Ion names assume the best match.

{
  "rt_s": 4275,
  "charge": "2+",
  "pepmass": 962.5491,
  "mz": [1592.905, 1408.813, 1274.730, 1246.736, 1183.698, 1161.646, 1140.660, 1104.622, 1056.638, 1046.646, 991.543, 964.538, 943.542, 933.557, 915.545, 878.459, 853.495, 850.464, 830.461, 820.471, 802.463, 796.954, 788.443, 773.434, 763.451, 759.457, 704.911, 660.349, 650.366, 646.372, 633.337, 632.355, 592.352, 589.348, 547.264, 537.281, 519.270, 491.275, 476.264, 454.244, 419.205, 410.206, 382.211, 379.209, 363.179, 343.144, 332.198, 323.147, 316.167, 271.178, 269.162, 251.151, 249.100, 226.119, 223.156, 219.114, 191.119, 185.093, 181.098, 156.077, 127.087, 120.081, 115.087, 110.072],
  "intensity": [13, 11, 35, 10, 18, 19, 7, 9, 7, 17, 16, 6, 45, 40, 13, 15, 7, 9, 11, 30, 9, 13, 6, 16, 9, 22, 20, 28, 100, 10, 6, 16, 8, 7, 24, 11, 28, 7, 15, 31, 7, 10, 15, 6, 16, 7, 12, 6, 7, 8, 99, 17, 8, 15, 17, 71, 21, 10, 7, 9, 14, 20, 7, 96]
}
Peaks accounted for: [(269.162, "y2 +HI"), (454.244, "y4 +GQ"), (650.366, "y6 +PV"), (763.451, "y7 +L"), (820.471, "y8 +G"), (933.557, "y9 +L"), (1046.646, "y10 +I"), (1183.698, "y11 +H"), (592.352, "y11^2"), (1408.813, "y13 +PQ"), (704.911, "y13^2"), (1592.905, "y15 +PS"), (796.954, "y15^2"), (853.495, "y16^2 +L"), (219.114, "b2 +FA"), (332.198, "b3 +L"), (878.459, "b8"), (991.543, "b9 +I"), (1104.622, "b10 +L"), (1161.646, "b11 +G"), (1274.730, "b12 +L"), (251.151, "y2-H2O"), (379.209, "y3-H2O"), (633.337, "y6-NH3"), (788.443, "y15-NH3^2"), (191.119, "a2"), (850.464, "a8"), (1246.736, "a12"), (185.093, "int PS"), (226.119, "int PQ"), (323.147, "int GQH"), (363.179, "int PQH"), (382.211, "int PVGQ"), (410.206, "int PSPQ"), (476.264, "int PQHI"), (519.270, "int PVGQH"), (547.264, "int PSPQH"), (589.348, "int PQHIL"), (646.372, "int PQHILG"), (660.349, "int PSPQHI"), (110.072, "imm(H)"), (120.081, "imm(F)")]
Proposed peptide: FALPSPQHILGLPVGQHI, probability 99%
PTMs: none
Precursor mass error: +5.5 ppm
Bonds covered: 11 of 17
Organism: Homo sapiens
Order taken from the database: F1-A2, P4-S5, P6-Q7, P13-V14, G15-Q16, H17-I18

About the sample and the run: organism=Homo sapiens. Fragmentation was done with HCD.